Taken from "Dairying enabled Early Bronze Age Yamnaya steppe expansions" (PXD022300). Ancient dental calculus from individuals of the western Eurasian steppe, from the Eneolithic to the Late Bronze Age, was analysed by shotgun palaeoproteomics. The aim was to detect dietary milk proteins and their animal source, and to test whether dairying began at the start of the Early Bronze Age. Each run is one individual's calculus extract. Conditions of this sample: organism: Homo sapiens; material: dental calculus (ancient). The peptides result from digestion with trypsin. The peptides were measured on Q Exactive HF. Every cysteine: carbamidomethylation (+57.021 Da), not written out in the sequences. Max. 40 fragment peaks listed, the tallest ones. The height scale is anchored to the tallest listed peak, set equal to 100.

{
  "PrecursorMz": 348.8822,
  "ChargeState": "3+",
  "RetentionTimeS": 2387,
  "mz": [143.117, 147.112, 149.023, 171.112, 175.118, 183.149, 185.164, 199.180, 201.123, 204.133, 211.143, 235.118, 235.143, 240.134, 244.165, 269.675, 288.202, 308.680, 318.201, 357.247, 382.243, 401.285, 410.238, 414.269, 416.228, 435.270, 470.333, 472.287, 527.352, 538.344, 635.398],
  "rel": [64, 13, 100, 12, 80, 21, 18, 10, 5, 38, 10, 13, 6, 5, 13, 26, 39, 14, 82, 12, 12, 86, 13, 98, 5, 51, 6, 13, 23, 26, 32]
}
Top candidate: [-17.0265]-QKGLPHLLR (confident)
Modified residues: cyclisation to pyroglutamate on the N-terminus
Theoretical neutral mass: 1043.6240 Da
Matched intensity: 55%
Cleavages seen: 6 of 8
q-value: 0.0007
Precursor neutral mass: 1043.625 Da
Peak labels: 143.117 -> internal GL-CO, 171.112 -> internal GL, 175.118 -> y1, 183.149 -> internal LP-CO, 211.143 -> internal LP, 235.118 -> internal PH, 240.134 -> b2, 269.675 -> y4++, 288.202 -> y2, 318.201 -> y5++, 382.243 -> a4, 401.285 -> y3, 410.238 -> b4, 538.344 -> y4, 635.398 -> y5